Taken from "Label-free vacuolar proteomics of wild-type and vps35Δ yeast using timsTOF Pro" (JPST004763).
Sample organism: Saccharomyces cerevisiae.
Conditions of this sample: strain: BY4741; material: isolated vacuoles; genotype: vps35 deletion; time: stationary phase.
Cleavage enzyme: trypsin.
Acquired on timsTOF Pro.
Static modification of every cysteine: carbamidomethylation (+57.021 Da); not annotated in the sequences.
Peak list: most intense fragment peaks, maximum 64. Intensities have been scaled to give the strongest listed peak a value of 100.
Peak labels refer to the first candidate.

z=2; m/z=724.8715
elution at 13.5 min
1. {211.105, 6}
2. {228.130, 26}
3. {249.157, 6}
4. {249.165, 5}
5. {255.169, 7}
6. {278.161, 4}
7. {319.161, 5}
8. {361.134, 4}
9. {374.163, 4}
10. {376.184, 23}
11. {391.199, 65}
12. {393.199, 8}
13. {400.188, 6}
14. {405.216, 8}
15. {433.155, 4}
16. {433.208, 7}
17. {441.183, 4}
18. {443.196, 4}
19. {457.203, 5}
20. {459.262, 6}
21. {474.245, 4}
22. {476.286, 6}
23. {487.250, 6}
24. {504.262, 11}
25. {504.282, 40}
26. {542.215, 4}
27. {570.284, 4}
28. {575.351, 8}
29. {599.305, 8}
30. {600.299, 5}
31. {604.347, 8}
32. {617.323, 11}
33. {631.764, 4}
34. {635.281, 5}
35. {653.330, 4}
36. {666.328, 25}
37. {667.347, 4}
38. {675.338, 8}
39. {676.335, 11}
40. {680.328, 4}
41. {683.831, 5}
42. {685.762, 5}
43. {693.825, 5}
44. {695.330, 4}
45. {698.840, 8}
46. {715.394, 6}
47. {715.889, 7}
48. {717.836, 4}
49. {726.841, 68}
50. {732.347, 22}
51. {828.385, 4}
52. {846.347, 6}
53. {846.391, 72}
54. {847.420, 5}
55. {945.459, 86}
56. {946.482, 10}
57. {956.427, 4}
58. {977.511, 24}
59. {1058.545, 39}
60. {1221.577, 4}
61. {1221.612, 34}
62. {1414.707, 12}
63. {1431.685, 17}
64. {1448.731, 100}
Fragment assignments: 211.105 [b2-NH3] | 228.130 [b2] | 319.161 [y3] | 376.184 [y4] | 391.199 [b3] | 405.216 [internal QYI] | 457.203 [internal VNDQ] | 476.286 [a4] | 487.250 [b4-NH3] | 504.282 [b4] | 599.305 [y6-H2O] | 600.299 [y6-NH3] | 617.323 [y6] | 666.328 [y12-H2O++] | 675.338 [y12++] | 732.347 [y7] | 828.385 [y8-H2O] | 846.391 [y8] | 945.459 [y9] | 1058.545 [y10] | 1221.612 [y11] | 1448.731 [prec]
Best candidate: VQYIVNDQIGGDK (high, 99%)
Molecular formula: C63H101N17O22; Intensity explained: 64%; Bonds covered: 9 of 12; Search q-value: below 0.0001; Species: Saccharomyces cerevisiae